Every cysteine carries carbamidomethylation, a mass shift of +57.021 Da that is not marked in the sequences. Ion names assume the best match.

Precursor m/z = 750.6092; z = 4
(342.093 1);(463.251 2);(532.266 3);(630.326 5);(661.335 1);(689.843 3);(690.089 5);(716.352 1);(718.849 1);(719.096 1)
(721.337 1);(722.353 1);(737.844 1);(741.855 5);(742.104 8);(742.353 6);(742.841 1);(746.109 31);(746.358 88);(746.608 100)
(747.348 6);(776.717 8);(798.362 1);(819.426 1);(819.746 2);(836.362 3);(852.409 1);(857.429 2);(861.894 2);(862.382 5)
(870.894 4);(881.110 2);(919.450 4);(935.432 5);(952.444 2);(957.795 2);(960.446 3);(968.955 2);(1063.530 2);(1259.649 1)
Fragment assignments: 463.251: y4; 721.337: y6 +EE; 836.362: y7 +D; 935.432: y8 +V; 1063.530: y9 +K; 532.266: y9++; 1259.649: y11 +PV; 630.326: y11++; 776.717: y21+++; 857.429: y23+++ +NK; 881.110: y24+++ +A; 919.450: y25+++ +D; 689.843: y25++++; 957.795: y26+++ +D; 870.894: b16++; 968.955: b18++ +PV; 342.093: b3-NH3; 952.444: b9-NH3; 861.894: b16-H2O++; 862.382: b16-NH3++; 960.446: b18-NH3++; 746.109: prec-H2O++++; 746.358: prec-NH3++++; 690.089: y25++++ iso1; 746.608: prec-NH3++++ iso1
Possible identities:
  QDDANKPSLRGDEGQEPVKVDEETSQK [almost certain, 99%]
Molecular formula: C122H199N37O51
Precursor mass error: -1.3 ppm
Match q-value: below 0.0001
Source protein: Uncharacterized protein (MXAN_4833, Q1D2X9)
Species: Myxococcus xanthus
Precursor neutral mass: 2998.408 Da
Residues the ladder does not order: N5-K6, P7-E16, P17-V18, T24-K27

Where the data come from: Species sampled: Myxococcus xanthus DK 1622. Experimental condition: strain: DK1622 background; material: cells. Protease used: trypsin. The peptide ions were fragmented by HCD; the mass spectrometer was Orbitrap Exploris 480.